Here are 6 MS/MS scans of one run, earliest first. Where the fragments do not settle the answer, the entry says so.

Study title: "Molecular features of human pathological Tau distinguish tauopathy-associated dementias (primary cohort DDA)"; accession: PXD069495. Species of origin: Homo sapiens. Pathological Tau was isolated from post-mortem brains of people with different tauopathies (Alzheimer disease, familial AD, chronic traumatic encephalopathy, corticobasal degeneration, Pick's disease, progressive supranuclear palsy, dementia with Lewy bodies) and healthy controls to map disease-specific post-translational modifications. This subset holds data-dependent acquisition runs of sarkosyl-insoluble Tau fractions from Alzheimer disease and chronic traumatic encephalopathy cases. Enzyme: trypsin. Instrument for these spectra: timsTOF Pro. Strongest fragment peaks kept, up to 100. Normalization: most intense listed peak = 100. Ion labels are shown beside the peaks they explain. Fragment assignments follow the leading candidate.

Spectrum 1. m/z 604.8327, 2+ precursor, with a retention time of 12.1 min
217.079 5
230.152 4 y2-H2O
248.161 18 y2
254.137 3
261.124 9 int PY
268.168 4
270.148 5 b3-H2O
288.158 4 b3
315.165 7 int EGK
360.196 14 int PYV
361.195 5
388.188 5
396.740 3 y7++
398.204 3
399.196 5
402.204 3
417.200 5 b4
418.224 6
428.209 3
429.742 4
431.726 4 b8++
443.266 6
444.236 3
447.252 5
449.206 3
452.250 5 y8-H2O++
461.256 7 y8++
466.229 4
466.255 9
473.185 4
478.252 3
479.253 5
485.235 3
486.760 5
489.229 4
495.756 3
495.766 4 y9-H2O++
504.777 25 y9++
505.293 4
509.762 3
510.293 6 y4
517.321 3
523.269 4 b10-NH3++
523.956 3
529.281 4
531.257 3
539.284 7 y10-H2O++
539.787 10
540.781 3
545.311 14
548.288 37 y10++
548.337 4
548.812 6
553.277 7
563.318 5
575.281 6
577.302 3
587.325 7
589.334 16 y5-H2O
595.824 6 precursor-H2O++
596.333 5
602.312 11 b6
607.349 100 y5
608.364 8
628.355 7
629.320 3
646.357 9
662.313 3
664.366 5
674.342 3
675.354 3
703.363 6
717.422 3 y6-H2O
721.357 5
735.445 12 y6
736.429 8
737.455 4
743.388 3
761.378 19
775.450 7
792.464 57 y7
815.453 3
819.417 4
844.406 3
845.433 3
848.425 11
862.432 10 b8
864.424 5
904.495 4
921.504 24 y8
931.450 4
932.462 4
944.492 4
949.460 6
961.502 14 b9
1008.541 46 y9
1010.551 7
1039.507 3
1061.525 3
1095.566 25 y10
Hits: {"LSSEGKPYVTK": "very strong, 99%"}
PTMs: none
Elemental formula: C54H89N13O18
Bond coverage: 9 of 10
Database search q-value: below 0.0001
Organism: Homo sapiens
Order taken from the database: T10-K11

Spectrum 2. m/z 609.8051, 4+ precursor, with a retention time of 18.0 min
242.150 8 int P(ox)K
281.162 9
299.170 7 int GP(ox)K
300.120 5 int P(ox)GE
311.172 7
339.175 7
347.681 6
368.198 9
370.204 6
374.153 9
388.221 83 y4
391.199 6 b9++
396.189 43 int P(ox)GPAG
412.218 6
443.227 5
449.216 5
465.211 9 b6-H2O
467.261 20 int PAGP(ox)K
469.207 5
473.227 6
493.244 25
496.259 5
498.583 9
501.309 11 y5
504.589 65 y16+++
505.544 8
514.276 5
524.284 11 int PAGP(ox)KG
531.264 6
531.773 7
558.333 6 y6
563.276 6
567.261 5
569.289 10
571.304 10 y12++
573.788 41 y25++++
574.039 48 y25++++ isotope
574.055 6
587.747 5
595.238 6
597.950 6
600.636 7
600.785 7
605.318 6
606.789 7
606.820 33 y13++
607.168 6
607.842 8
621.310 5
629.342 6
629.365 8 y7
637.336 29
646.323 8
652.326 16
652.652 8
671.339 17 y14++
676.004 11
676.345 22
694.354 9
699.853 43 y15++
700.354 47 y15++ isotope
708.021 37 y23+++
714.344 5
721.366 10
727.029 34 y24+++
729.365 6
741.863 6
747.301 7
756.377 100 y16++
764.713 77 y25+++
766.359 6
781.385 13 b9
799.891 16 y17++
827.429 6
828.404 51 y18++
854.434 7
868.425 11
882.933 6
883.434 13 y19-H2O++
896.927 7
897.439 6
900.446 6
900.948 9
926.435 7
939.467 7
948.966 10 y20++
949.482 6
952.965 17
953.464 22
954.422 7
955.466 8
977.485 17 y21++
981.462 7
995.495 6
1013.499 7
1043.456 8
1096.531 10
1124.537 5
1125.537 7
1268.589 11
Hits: {"GSP(ox)GPAGP(ox)KGSP(ox)GEAGRP(ox)GEAGLP(ox)GAK": "moderate, 70%"}

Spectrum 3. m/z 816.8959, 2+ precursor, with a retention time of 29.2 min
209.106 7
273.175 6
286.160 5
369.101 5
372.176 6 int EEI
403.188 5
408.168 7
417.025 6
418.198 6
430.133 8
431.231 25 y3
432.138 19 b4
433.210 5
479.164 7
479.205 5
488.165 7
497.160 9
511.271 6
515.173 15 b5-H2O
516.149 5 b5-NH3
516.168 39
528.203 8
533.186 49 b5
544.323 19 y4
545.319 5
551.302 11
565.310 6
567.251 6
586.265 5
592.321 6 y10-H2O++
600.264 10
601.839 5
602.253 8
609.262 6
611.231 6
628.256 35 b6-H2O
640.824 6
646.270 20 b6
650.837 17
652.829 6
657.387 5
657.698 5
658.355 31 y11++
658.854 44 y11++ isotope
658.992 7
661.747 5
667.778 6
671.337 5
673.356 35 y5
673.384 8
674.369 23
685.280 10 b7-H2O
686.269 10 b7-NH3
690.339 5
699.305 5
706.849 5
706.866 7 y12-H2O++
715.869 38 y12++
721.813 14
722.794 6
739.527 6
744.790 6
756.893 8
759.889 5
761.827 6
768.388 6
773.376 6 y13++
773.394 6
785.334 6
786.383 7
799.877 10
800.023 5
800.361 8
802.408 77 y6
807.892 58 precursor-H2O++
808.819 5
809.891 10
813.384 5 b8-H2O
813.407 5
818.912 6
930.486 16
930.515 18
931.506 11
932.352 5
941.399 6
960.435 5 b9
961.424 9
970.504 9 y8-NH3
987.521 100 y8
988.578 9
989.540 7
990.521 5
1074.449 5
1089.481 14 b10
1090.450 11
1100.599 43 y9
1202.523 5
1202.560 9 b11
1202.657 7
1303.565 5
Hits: {"SDDNTIGKEEIQQR": "very strong, 99%"}
PTMs: none
Elemental formula: C65H109N21O28
Bond coverage: 10 of 13
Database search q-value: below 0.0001
Organism: Homo sapiens
Order taken from the database: G7-K8, Q12-R14

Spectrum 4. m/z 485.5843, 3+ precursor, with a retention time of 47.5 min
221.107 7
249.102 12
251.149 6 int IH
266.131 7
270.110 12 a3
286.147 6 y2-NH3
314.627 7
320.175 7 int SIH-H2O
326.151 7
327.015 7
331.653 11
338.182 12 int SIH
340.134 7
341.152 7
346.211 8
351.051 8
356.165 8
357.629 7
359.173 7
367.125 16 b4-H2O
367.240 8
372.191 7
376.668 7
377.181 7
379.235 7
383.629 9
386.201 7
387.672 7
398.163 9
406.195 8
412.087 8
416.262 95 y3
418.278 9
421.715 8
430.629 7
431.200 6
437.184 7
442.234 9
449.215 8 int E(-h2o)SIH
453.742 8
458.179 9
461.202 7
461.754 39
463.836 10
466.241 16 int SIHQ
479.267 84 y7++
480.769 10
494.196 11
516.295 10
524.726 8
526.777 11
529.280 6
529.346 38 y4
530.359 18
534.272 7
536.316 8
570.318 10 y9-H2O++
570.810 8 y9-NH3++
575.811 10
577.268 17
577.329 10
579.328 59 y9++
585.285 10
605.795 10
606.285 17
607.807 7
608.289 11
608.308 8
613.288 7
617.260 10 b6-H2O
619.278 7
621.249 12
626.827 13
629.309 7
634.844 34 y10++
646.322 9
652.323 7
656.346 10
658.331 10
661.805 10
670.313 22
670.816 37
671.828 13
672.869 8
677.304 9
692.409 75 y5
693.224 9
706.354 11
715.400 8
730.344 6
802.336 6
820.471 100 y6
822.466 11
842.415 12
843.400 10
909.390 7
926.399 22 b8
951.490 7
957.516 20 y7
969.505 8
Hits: {"DAE(-h2o)SIHQYLLQR": "moderate, 65%", "DAES(-h2o)IHQYLLQR": "very weak, 20%", "D(-h2o)AESIHQYLLQR": "very weak, 5%"}
The site of the modification is ambiguous.
Organism: Homo sapiens

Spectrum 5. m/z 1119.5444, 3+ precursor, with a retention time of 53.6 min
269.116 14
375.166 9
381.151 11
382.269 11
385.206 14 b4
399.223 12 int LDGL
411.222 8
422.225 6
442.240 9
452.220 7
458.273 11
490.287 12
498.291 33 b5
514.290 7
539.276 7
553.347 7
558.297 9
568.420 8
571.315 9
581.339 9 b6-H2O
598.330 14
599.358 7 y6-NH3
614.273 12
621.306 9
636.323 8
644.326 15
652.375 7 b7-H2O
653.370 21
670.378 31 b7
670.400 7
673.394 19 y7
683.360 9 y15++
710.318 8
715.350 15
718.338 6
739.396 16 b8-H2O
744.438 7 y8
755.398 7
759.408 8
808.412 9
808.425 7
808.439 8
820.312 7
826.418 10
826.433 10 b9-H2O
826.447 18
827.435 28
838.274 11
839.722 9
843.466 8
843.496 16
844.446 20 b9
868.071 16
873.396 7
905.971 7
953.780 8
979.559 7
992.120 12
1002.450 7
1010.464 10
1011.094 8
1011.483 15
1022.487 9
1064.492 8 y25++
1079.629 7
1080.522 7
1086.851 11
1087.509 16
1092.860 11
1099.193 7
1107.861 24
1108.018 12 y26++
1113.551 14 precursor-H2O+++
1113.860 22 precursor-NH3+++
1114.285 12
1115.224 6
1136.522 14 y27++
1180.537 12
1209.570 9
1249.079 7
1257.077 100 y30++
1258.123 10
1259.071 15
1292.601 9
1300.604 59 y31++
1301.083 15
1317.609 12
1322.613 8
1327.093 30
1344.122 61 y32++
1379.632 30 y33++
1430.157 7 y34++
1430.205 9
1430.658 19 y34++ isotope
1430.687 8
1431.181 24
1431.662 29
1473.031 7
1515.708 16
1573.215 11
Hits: {"VLDGLTASSPGSGSSSGSN(deam)SGGGAGSGSVHPAGTAGVLR": "moderate, 70%"}

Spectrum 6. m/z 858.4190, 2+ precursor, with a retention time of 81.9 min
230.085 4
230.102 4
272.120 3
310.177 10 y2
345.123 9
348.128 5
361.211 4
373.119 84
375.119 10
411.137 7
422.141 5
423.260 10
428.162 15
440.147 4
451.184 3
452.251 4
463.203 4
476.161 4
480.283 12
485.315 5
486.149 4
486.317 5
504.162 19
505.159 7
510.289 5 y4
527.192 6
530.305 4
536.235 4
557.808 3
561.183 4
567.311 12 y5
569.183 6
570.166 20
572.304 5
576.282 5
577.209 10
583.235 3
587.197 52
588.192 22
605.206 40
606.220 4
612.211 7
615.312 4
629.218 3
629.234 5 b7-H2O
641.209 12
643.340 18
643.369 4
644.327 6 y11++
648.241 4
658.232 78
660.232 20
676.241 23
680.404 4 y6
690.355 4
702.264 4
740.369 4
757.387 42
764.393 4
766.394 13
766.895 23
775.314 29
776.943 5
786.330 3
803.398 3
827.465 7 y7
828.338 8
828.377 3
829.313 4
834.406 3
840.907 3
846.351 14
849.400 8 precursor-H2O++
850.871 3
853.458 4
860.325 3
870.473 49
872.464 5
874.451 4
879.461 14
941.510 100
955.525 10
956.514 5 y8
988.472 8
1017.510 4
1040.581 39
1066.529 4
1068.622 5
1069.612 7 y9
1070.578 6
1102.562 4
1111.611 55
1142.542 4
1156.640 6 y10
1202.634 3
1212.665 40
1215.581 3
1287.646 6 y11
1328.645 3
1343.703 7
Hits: {"EAGGNMSIQ(deam)FLGTVYK": "weak, 50%"}